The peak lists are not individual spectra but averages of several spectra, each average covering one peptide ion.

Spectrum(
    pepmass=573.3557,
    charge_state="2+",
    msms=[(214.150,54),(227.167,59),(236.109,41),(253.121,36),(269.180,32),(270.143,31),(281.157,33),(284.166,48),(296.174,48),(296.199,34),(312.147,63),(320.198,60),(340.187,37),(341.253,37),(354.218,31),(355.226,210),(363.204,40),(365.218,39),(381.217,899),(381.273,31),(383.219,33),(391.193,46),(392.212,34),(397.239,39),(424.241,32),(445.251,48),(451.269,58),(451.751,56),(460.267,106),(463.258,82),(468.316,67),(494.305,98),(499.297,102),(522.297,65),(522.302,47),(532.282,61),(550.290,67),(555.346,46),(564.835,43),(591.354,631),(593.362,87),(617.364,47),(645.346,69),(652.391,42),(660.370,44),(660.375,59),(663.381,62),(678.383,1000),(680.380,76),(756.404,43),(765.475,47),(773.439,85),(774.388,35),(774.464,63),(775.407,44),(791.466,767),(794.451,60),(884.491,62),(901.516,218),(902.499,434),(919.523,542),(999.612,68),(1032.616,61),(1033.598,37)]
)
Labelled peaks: y2 = 284.166; y3 = 381.217; y4 = 494.305; y5 = 591.354; y5++ = 296.174; y6 = 678.383; y7 = 791.466; y8 = 919.523; y8++ = 460.267; y9 = 1032.616; b2 = 227.167; b3 = 355.226; b4 = 468.316; b5 = 555.346; b6 = 652.391; b7 = 765.475; b9 = 999.612; y3-H2O = 363.204; y6-H2O = 660.375; y7-H2O = 773.439; y8-H2O = 901.516; y8-NH3 = 902.499; y8-H2O++ = 451.269; y8-NH3++ = 451.751; parent-NH3++ = 564.835; internal-PLPH = 445.251
Likeliest peptide: LLQLSPLPHK (confident)
Elemental formula: C54H92N14O13
Calculated monoisotopic mass: 1144.6968 Da
Cleavages seen: 9 of 9
Residues whose order the peaks leave open: none

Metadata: The sample is from Zea mays. Dissociation method: CID.